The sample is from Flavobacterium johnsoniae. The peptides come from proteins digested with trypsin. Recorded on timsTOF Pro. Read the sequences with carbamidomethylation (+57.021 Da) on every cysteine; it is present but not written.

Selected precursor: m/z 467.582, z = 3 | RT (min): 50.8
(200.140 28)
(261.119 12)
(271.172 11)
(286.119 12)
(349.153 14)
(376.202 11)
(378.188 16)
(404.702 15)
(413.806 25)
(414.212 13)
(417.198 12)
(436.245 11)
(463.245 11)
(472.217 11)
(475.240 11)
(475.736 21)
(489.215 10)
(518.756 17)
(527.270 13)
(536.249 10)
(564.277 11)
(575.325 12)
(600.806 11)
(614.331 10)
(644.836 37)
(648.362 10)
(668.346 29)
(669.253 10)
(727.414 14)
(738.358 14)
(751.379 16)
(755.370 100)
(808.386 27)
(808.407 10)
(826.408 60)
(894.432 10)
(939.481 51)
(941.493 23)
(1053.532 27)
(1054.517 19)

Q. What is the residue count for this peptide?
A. Its length is 12 residues.

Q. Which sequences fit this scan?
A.
#1 LSFNIASSYKDR: 90%

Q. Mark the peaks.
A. y6 = 755.370, y6++ = 378.188, y7 = 826.408, y8 = 939.481, y9 = 1053.532, y9++ = 527.270, y10++ = 600.806, b5 = 575.325, y4-NH3 = 564.277, y7-H2O++ = 404.702, y9-NH3++ = 518.756, int SFN = 349.153